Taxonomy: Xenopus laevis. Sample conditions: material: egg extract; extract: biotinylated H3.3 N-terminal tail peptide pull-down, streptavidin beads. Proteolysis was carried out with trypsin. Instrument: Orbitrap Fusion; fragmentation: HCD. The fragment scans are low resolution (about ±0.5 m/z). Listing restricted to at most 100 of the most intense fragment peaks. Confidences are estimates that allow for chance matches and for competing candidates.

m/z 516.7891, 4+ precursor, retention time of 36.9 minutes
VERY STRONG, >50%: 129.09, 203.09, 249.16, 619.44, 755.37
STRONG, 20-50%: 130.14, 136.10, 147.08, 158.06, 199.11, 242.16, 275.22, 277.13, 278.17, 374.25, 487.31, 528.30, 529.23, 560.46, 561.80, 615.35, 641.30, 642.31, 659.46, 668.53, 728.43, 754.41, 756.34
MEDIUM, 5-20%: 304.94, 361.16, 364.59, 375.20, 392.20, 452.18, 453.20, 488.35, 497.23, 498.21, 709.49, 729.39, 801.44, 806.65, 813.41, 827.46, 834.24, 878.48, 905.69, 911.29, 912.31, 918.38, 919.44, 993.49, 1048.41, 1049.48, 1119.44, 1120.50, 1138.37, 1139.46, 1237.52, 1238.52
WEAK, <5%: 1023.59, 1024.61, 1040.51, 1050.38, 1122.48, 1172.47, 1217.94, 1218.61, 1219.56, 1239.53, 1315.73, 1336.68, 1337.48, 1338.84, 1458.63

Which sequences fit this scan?
VGKDHVLEDEDVIQIVKK
Probability: 99%

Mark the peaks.
a2 or y1-H2O (129.09), y1 (147.08), y2 (275.22), y3 (374.25), y4 (487.31), b9^2+ (497.23), b10^2+ (561.80), y5 (615.35), b11^2+ (619.44), y6 (728.43), y13-H2O^2+ (755.37), y7 (827.46), b8 (878.48), b9 (993.49), b10 (1122.48), b11-H2O (1219.56), b11 (1237.52), b11 isotope (1238.52), y11 (1315.73), b12 (1336.68), b12 isotope (1337.48)

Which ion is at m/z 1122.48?
The peak at m/z 1122.48 is b10: the first 10 residues (VGKDHVLEDE), charge 1+.

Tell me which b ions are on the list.
b8, b9, b10, b11 and b12.

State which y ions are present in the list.
y1, y2, y3, y4, y5, y6, y7 and y11.

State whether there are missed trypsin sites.
The chain stayed uncut after K3 and K17, which makes 2.